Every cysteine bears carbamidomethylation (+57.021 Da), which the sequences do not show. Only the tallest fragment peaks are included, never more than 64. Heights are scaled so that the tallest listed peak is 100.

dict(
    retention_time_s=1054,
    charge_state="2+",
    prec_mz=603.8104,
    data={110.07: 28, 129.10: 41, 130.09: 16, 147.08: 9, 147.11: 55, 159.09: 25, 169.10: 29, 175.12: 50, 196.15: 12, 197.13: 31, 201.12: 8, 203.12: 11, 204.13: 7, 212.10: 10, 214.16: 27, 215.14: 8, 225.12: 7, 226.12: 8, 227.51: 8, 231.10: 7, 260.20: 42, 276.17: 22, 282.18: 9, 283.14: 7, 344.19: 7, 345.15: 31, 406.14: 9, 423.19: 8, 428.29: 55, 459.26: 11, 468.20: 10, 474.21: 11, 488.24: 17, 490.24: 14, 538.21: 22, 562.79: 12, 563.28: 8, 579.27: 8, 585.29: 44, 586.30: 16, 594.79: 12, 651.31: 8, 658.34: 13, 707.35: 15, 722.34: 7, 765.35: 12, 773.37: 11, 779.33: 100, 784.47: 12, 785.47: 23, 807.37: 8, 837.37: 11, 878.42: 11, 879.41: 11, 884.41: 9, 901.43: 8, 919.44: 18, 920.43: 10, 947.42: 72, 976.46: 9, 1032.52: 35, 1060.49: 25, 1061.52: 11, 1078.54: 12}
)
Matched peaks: y1-H2O = 129.10, y1-NH3 = 130.09, a2 = 147.08, y1 = 147.11, y2 = 260.20, internal-PAI = 282.18, y4 = 428.29, y8²⁺ = 459.26, b9²⁺ = 474.21, internal-DAFR = 490.24, parent-H2O²⁺ = 594.79, b7 = 779.33, b9 = 947.42, b10 = 1060.49
Possible sequences:
1) SSDAFRDPAIK (90%)
Formula: C52H83N15O18; Monoisotopic mass: 1205.6041 Da; Explained intensity: 39%; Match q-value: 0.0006; From protein: Collagen alpha-1(XII) chain (COL12A1, F1N401); Position in protein: 553-563; Measured neutral mass: 1205.606 Da; Residues whose order the peaks leave open: S1-D3, A4-D7, P8-A9

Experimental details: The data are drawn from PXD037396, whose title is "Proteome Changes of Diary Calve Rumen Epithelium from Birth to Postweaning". Derived from Bos taurus. Sample details: strain: Holstein; material: rumen epithelium. The digest was prepared with trypsin. Spectra from Q Exactive HF, fragmentation method HCD.